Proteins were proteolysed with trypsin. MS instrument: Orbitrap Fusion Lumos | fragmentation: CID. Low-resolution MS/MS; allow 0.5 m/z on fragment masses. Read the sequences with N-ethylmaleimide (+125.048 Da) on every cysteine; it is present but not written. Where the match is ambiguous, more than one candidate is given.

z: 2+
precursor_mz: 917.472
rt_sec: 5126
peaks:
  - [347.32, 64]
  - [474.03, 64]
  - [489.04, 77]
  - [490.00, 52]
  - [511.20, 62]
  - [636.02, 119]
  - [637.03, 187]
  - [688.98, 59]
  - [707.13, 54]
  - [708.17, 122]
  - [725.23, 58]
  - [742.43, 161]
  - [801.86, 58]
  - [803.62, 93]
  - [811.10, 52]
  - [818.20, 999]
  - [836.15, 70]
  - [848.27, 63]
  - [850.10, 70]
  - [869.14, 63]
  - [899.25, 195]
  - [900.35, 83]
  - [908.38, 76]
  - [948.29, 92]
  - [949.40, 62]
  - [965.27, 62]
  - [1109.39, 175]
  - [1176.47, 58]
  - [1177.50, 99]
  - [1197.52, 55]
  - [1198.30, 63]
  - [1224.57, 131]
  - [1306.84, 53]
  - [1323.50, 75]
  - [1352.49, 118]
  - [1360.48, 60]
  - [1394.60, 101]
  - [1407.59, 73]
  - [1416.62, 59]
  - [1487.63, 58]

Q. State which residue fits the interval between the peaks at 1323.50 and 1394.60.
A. The two peaks differ by 71.10; this matches alanine (A), residue mass 71.04.

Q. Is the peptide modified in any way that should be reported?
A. No, none to report.

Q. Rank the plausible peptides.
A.
* NILVAVDGSEQAYDALR [99%]

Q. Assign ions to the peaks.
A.
818.20,y7-H2O
637.03,y5
1109.39,y10
1224.57,y11
708.17,y6 or b7-NH3
1394.60,y13
803.62,y15++
948.29,y8-NH3
908.38,prec-H2O++
1323.50,y12
836.15,y7
474.03,y4
869.14,b9
965.27,y8
949.40,y8-NH3 iso1
511.20,b5
1360.48,b13
725.23,b7
1197.52,b12
707.13,b7-H2O

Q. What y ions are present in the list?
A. y4, y5, y7, y8, y10, y11, y12, y13 and y15.

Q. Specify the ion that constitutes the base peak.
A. m/z 818.20 is identified as y7-H2O, representing the last 7 residues (QAYDALR), charge 1+ after loss of water.

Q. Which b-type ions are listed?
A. b5, b7, b9, b12 and b13.